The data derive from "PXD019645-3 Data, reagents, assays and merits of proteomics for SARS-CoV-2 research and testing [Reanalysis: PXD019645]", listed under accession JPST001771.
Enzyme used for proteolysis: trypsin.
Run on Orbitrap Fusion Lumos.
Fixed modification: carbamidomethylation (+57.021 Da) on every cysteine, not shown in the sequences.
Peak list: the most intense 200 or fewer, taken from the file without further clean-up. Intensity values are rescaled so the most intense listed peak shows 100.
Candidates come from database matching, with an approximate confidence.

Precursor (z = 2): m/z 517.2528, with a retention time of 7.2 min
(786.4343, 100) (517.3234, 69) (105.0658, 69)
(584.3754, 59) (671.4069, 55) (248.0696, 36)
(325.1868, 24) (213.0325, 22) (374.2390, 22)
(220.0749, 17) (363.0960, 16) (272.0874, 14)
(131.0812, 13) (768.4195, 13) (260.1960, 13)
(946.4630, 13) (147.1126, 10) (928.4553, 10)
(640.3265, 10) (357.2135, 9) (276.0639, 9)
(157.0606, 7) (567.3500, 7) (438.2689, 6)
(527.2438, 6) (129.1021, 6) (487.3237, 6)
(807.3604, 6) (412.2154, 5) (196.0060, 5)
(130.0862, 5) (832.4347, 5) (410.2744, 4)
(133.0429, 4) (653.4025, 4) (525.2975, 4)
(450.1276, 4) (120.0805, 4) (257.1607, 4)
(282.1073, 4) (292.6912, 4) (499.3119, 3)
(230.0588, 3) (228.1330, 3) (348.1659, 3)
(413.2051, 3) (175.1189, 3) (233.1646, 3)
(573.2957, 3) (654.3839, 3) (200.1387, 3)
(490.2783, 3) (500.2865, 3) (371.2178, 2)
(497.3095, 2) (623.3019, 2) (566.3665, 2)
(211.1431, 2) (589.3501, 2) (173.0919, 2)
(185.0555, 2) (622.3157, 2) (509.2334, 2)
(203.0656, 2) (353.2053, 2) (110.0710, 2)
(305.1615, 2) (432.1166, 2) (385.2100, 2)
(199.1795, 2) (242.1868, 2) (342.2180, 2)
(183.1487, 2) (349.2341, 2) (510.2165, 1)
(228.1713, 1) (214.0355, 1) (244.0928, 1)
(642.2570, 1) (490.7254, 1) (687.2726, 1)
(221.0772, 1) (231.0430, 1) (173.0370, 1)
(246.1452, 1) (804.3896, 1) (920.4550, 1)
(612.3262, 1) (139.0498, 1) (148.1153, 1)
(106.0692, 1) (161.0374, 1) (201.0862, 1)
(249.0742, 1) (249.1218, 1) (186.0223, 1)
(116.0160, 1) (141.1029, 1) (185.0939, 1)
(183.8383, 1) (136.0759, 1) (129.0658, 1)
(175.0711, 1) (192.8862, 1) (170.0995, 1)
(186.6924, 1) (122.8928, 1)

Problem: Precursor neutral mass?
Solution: 1032.491 Da = 2 × (m/z − 1.00728).

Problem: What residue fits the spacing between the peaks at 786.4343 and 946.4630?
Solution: The step is 160.0287; cysteine (C) with carbamidomethylation has residue mass 160.0306 and matches it.

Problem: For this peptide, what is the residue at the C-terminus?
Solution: Residue: lysine (K).

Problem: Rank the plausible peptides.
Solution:
* SCDSPLNLK - 0.99

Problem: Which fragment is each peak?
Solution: 786.4343 (y7), 584.3754 (y5), 671.4069 (y6), 248.0696 (b2), 325.1868 (int. PLN), 374.2390 (y3), 220.0749 (a2), 363.0960 (b3), 768.4195 (y7-18), 260.1960 (y2), 946.4630 (y8), 147.1126 (y1), 928.4553 (y8-18), 357.2135 (y3-17), 276.0639 (int. CD), 567.3500 (y5-17), 438.2689 (int. PLNL), 129.1021 (y1-18), 487.3237 (y4), 412.2154 (int. SPLN), 130.0862 (y1-17), 133.0429 (Imm-C(cam)), 653.4025 (y6-18), 450.1276 (b4), 292.6912 (y5^2), 230.0588 (b2-18), 228.1330 (int. LN), 413.2051 (int. DSPL), 654.3839 (y6-17), 200.1387 (int. LN-28), 211.1431 (int. PL), 185.0555 (int. DS-18), 203.0656 (int. DS), 432.1166 (b4-18), 385.2100 (y7-17^2), 242.1868 (y2-18), 183.1487 (int. PL-28), 642.2570 (b6-18), 221.0772 (a2+i), 148.1153 (y1+i), 249.0742 (b2+i), 175.0711 (int. DS-28)

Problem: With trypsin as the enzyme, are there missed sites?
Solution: The peptide contains none.

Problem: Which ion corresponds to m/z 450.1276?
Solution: For m/z 450.1276, the assignment is b4: the first 4 residues (SCDS), charge 1+.

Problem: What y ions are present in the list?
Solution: y1, y2, y3, y4, y5, y6, y7 and y8.

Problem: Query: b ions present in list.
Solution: b2, b3 and b4.